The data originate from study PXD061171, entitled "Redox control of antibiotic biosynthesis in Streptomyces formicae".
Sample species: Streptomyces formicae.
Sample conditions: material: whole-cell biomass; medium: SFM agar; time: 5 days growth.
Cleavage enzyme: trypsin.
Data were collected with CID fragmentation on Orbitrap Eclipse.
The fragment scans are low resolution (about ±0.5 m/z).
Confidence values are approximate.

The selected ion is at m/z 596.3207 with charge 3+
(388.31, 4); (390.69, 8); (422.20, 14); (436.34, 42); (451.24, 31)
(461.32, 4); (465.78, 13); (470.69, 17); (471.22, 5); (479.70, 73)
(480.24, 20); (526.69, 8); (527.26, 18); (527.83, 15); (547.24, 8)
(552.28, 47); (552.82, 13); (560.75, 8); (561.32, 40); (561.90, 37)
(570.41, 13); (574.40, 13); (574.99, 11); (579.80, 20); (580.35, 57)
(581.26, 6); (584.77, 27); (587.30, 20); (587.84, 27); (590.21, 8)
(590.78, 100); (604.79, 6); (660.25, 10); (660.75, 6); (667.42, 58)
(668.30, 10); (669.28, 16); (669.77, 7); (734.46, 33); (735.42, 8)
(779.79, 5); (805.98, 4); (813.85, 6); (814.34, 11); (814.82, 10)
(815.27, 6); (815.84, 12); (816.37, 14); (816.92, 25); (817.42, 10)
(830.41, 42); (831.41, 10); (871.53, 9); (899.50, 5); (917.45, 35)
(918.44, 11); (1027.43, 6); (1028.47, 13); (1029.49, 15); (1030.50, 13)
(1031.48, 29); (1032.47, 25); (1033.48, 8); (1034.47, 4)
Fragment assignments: y1 at 451.24, b7++ at 560.75, y2 at 580.35, y2 iso1 at 581.26, y3 at 667.42, y3 iso1 at 668.30, y8++ at 669.77, y5-H2O at 899.50, y5 at 917.45, y5 iso1 at 918.44
Peptide candidates: {"(+304.21)-GSEEYLHSEK(+304.21)": 0.85}
Mods: a TMTpro tag on the N-terminus and a TMTpro tag on K10; Chemical formula: C66[13C]14H125N15[15N]4O26; Theoretical neutral mass: 1785.9394 Da; Mass error: +0.5 ppm; Cleavages seen: 5 of 9; Source protein: Alpha-1,4-glucan:maltose-1-phosphate maltosyltransferase (glgE, A0A291QGE6); Position in protein: 519-528; Organism: Streptomyces formicae; Measured neutral mass: 1785.940 Da; Order taken from the database: G1-S2, E3-Y5, L6-H7